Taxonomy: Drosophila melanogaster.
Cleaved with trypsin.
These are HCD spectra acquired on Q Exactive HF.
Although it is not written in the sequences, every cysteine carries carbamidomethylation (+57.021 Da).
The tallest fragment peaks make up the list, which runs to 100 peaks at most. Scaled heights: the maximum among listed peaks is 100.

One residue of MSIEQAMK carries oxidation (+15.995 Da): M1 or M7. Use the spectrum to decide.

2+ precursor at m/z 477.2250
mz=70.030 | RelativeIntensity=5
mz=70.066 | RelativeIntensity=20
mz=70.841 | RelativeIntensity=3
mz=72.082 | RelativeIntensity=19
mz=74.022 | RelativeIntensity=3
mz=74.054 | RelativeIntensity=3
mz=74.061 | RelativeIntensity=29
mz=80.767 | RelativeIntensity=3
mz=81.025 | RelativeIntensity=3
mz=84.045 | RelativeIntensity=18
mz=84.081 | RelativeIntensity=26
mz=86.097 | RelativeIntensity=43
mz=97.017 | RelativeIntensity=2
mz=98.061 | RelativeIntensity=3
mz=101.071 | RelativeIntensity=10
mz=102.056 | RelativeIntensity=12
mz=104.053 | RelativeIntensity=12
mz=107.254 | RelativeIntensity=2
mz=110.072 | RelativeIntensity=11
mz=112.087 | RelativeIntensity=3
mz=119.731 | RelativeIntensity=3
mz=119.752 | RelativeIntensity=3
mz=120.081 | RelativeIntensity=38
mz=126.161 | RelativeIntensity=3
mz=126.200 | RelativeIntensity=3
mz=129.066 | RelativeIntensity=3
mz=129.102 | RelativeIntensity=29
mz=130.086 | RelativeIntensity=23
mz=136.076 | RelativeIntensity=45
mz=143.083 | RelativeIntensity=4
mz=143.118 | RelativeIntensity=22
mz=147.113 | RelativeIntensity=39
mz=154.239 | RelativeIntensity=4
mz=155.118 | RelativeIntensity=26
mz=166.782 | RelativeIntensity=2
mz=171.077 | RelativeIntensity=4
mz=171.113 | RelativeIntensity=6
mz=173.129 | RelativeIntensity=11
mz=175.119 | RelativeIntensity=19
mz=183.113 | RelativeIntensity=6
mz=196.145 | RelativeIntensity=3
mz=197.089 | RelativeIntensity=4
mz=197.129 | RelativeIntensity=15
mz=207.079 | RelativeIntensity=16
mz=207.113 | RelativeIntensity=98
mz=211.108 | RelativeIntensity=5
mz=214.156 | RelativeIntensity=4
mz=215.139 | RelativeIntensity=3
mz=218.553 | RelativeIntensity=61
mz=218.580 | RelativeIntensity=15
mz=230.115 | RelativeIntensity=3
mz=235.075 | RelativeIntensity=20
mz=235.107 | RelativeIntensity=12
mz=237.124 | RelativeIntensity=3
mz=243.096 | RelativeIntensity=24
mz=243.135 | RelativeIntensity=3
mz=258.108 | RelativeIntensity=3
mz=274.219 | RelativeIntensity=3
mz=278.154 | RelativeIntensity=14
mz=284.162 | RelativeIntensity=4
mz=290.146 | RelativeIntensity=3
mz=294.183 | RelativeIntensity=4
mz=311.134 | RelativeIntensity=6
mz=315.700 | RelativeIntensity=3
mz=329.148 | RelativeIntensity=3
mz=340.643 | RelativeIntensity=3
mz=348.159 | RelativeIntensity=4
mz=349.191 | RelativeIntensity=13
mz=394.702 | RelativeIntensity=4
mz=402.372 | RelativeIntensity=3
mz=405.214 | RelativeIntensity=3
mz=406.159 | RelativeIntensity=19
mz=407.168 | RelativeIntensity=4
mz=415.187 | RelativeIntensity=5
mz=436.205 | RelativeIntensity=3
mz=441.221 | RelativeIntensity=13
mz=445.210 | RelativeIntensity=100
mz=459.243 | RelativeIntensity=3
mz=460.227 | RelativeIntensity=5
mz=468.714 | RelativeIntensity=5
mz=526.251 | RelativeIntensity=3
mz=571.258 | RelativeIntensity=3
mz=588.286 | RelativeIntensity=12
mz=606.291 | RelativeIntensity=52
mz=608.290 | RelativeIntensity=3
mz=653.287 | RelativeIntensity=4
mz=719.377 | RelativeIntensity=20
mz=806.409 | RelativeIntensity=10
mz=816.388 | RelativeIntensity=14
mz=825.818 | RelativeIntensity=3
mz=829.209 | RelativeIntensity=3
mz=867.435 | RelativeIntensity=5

Ion evidence (b2 at 235.075, y5 at 606.291 and y6 at 719.377) fits M1, not M7. The modification is placed on M1, which gives M[Oxidation]SIEQAMK.

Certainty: firm
Annotated peaks: 147.113 -> y1; 278.154 -> y2; 349.191 -> y3; 606.291 -> y5; 719.377 -> y6; 806.409 -> y7; 235.075 -> b2; 348.159 -> b3; 129.102 -> y1-H2O; 130.086 -> y1-NH3; 460.227 -> y4-NH3; 588.286 -> y5-H2O; 394.702 -> y7-H2O^2+; 171.077 -> b2-CH4SO; 284.162 -> b3-CH4SO; 207.079 -> a2; 468.714 -> precursor-NH3^2+; 311.134 -> EQA-H2O internal; 329.148 -> EQA internal; 84.045 -> imm(E-H2O); 84.081 -> imm(K-NH3); 86.097 -> imm(L/I); 101.071 -> imm(Q); 102.056 -> imm(E); 104.053 -> imm(M)